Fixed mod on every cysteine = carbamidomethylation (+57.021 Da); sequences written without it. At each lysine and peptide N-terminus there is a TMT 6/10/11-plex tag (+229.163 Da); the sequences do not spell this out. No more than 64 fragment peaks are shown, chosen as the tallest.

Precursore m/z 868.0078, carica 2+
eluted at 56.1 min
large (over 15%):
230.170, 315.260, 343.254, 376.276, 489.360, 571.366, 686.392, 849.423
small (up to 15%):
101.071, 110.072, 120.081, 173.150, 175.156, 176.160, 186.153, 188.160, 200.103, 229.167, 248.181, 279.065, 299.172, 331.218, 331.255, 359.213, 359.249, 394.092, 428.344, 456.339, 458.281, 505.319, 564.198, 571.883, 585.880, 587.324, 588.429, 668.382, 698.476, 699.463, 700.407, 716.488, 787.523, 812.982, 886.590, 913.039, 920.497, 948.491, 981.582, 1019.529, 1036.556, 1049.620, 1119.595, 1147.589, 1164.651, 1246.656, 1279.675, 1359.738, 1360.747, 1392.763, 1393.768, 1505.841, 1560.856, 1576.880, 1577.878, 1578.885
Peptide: LIDDM[+31.9898]VAQVLK
Confidence: 90%
Theoretical neutral mass: 1734.0003 Da | Error: +0.4 ppm | Share of listed intensity explained: 82% | Backbone bonds with an ion: 10 of 10 | Protein match: Isocitrate dehydrogenase [NADP], mitochondrial (Idh2, P54071) | Position in protein: 289-299
Peaks accounted for:
101.071  imm Q
200.103  internal AQ
230.170  whole tag
279.065  internal DM[+31.9898]
299.172  internal VAQ
315.260  a1
343.254  b1
359.249  y1-17
376.276  y1
394.092  internal DDM[+31.9898]
428.344  a2
456.339  b2
489.360  y2
571.366  b3
588.429  y3
668.382  b4-18
686.392  b4
698.476  y4-18
699.463  y4-17
716.488  y4
787.523  y5
849.423  b5
886.590  y6
920.497  a6
948.491  b6
1019.529  b7
1049.620  y7
1119.595  a8
1147.589  b8
1164.651  y8
1246.656  b9
1279.675  y9
1359.738  b10
1360.747  b10 13C
1392.763  y10
1393.768  y10 13C

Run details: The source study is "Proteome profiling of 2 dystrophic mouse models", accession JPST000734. Sample species: Mus musculus. Recorded for this sample: strain: C57BL/6 background; material: tibialis anterior muscle; health: mixed: healthy and Duchenne muscular dystrophy models; time: 16 weeks of age; multiplexed genotypes: wild type, mdx, mdx52 (3 mice each); fraction: IEF fraction 29. Proteolysis: trypsin. Recorded with HCD fragmentation (instrument: Q Exactive).